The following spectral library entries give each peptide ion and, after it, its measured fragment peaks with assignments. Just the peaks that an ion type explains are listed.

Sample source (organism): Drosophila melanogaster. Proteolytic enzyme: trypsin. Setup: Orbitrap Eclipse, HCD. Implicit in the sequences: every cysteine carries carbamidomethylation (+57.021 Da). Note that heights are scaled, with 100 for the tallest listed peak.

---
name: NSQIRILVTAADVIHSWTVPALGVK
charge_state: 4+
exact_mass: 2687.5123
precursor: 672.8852
mz: [1194.66,1057.60,970.57,932.52,924.56,883.48,882.98,858.82,832.96,832.46,829.82,825.49,796.94,784.49,761.42,712.41,695.38,599.33,597.83,584.38,356.71,213.16,185.16,174.09]
abundance: [47,52,44,34,52,67,56,18,49,41,21,67,60,26,29,31,19,23,43,100,26,17,29,18]
ann: ["y11","y10","y9","y18++","b8","y17++ 13C","y17++","y24+++","y16++ 13C","y16++","y23+++","b7","y15++","y8","y14++","b6","b6-NH3","b5","y11++","y6","b6++","internal LV","internal LV-CO","a2"]
Conf.: confident, 99%

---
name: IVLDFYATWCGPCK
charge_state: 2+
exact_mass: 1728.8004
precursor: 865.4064
mz: [1142.47,979.41,908.37,807.33,621.25,461.22,404.20,376.19,328.19,213.16,185.16,159.09,147.11]
abundance: [33,35,33,29,44,51,23,18,13,91,100,41,19]
ann: ["y9","y8","y7","y6","y5","y4","y3","internal LDF","internal VLD","b2","a2","imm(W)","y1"]
Conf.: confident, 99%